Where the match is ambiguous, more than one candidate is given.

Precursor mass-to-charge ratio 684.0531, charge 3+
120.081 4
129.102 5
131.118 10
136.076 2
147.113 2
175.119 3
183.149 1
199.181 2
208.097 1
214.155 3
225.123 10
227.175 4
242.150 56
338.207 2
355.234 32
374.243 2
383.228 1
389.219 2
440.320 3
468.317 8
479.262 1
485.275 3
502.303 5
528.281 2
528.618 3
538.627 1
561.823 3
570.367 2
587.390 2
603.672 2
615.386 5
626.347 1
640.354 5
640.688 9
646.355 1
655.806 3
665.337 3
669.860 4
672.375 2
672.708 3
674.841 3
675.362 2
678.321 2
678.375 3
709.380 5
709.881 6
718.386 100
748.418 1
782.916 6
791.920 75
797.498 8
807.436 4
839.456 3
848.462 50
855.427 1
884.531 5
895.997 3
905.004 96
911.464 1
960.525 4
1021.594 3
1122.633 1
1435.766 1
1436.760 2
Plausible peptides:
  LQLLFPSETHSPLAKVNR (0.99)
Theoretical neutral mass: 2049.1371 Da; Precursor error: +0.2 ppm; Intensity explained: 87%; Cleavages seen: 12 of 17; Measured neutral mass: 2049.137 Da
Marked peaks: 175.119 is y1, 797.498 is y7, 884.531 is y8, 1021.594 is y9, 1122.633 is y10, 561.823 is y10++, 626.347 is y11++, 669.860 is y12++, 1435.766 is y13, 718.386 is y13++, 791.920 is y14++, 848.462 is y15++, 905.004 is y16++, 603.672 is y16+++, 646.355 is y17+++, 242.150 is b2, 355.234 is b3, 468.317 is b4, 615.386 is b5, 709.380 is y13-H2O++, 782.916 is y14-H2O++, 839.456 is y15-H2O++, 895.997 is y16-H2O++, 960.525 is y17-NH3++, 225.123 is b2-NH3, 338.207 is b3-NH3, 214.155 is a2, 440.320 is a4, 587.390 is a5, 678.375 is prec-NH3+++, 199.181 is LL-CO internal, 227.175 is LL internal, 374.243 is LLF internal, 502.303 is QLLF internal, 120.081 is imm(F), 709.881 is y13-H2O++ 13C, 1436.760 is y13 13C

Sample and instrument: Recorded for this sample: run type: standard. Fragmentation used: HCD. No biological sample was used; the peptides were synthesised.